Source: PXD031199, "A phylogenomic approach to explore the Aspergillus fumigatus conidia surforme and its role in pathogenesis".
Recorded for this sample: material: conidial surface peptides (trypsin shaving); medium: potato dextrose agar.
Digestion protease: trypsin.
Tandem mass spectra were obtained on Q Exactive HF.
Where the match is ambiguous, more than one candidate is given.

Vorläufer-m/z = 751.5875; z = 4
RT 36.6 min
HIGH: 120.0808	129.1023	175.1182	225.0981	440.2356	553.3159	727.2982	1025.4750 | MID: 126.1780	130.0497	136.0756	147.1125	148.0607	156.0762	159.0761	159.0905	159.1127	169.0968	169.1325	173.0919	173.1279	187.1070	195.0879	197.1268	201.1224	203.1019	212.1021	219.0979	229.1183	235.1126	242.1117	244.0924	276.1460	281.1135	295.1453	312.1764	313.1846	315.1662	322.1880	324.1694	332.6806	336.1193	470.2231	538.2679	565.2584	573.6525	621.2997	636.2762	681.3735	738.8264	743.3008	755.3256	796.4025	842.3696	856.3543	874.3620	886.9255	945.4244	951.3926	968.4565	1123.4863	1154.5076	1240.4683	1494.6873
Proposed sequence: HSVSSNDFPNSHAEPGSVEGGDDQLQHR
ID confidence: almost certain, 99%
Modifications: none
Chemical formula: C123H183N41O48
Monoisotopic mass: 3002.3139 Da
Error: +2.3 ppm
Matched intensity: 55%
Bond coverage: 14 of 27
Observed mass: 3002.321 Da
Residues the ladder does not order: H1-S2, S4-D7, P9-E14, P15-V18, G21-D22
Assigned peaks:
175.1182 y1
312.1764 y2
440.2356 y3
553.3159 y4
681.3735 y5
796.4025 y6
968.4565 y8
1025.4750 y9
1154.5076 y10
1494.6873 y14
225.0981 b2
324.1694 b3
727.2982 b7
874.3620 b8
755.3256 b14^2
332.6806 y5-17^2
856.3543 b8-18
159.1127 int SV-28
169.0968 int SV-18
187.1070 int SV
201.1224 int VE-28
212.1021 int PN
229.1183 int VE
242.1117 int PGS
244.0924 int DQ
470.2231 int PGSVE
120.0808 imm F